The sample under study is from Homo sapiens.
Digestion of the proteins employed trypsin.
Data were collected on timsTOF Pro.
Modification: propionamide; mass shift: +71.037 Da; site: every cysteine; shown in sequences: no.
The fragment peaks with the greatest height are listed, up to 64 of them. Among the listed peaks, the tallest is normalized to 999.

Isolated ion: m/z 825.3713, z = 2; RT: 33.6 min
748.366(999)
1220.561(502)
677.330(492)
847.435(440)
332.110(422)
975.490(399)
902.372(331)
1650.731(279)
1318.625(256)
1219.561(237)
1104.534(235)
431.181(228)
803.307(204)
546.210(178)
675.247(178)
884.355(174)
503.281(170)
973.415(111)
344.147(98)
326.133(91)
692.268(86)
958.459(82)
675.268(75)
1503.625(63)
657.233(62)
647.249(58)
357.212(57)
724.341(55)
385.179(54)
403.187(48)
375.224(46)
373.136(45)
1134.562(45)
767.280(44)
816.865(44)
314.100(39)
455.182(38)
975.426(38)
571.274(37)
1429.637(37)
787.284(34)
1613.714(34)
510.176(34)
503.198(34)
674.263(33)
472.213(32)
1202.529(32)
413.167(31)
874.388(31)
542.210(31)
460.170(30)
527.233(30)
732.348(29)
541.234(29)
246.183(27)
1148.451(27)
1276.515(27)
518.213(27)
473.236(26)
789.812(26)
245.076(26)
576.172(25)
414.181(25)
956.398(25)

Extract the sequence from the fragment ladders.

The precursor ion at m/z 825.3713 carries charge 2+, so its neutral mass is 1648.728 Da.

y ladder, read from the C-terminal end, beginning with water plus a proton (19.018):
y2 246.183: +227.165 = a gap (could be K + V, in either order)
y3 375.224: +129.041 = E
y4 503.281: +128.057 = Q
y5 677.330: +174.049 = C(+71.04)
y6 748.366: +71.036 = A
y7 847.435: +99.069 = V
y8 975.490: +128.055 = Q
y9 1104.534: +129.044 = E
y10 1219.561: +115.027 = D
y11 1318.625: +99.064 = V
End of the y ladder to MH+: 331.11 = an unassigned stretch

From the N-terminus, the b series, with one proton (1.007) as its origin:
b? 332.110: +331.103 = an unassigned stretch
b? 431.181: +99.071 = V
b? 546.210: +115.029 = D
b? 675.247: +129.037 = E
b? 803.307: +128.060 = Q
b? 902.372: +99.065 = V
b? 973.415: +71.043 = A
b? 1503.625: +530.210 = an unassigned stretch
Subtract the last b ion from the whole peptide (MH+, less water): 128.10 = K

The complement of y 246.183 lies 99.07 from b 1503.625: V

Together the steps give [gap 331.103]VDEQVACQEVK, with each open stretch written as its mass.

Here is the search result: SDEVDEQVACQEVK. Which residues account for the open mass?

331.103 Da is SDE, whose residues add up to 331.102.
Its calculated mass is 1648.725 Da, and the precursor gives 1648.728.

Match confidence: confident
Ion assignments:
internal DE: 245.076
y2: 246.183
b3-H2O: 314.100
internal DEV-H2O: 326.133
b3: 332.110
internal DEV: 344.147
y3-H2O: 357.212
internal DEQ: 373.136
y3: 375.224
b4-H2O: 413.167
b4: 431.181
y4: 503.281
a5: 518.213
b5: 546.210
a6: 647.249
b6-H2O: 657.233
b6: 675.247
y5: 677.330
y12²⁺: 724.341
y6: 748.366
b7: 803.307
parent-NH3²⁺: 816.865
y7: 847.435
b8-H2O: 884.355
b8: 902.372
b9-NH3: 956.398
y8-NH3: 958.459
b9: 973.415
y8: 975.490
y9: 1104.534
y10-NH3: 1202.529
y10: 1219.561
y11: 1318.625
b13: 1503.625